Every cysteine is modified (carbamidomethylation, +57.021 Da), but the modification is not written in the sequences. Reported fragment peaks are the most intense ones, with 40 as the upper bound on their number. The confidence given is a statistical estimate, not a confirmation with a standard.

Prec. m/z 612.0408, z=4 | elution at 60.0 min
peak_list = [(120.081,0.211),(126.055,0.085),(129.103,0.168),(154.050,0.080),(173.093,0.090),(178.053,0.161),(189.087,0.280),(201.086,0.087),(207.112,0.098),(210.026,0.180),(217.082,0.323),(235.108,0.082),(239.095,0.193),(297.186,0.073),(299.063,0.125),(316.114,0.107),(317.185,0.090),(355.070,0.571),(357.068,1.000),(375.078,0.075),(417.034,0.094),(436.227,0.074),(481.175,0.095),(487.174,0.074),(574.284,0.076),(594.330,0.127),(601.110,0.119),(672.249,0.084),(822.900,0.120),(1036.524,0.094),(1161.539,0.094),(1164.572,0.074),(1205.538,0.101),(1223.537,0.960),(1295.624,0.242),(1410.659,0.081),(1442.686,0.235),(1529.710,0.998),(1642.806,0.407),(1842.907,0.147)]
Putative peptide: SEAEDASLLSFMQGYMKHATKT
Confidence: strong, 90%
Modified residues: none; Molecular formula: C105H165N27O36S2; Error: -0.5 ppm; Explained intensity: 39%; Bond coverage: 8 of 21; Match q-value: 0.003; Protein match: Apolipoprotein C-III (APOC3, P02656); Residues: 21-42; Species: Homo sapiens; Order not fixed by the main ion series: S1-E2, A3-A6, S7-L8, G14-T22
Marked peaks: 1036.52 y9+; 1164.57 y10+; 1295.62 y11+; 1442.69 y12+; 1529.71 y13+; 1642.81 y14+; 1842.91 y16+; 217.08 b2+; 574.28 y10-NH3++; 672.25 b7-H2O+; 189.09 a2+; 316.11 int. AED; 120.08 Imm-F

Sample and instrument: organism=Homo sapiens. Conditions of this sample: material: blood plasma; extract: acetonitrile precipitation and HLB solid-phase extraction (peptides). The peptides were analyzed without enzymatic digestion. Instrument of acquisition: Q Exactive.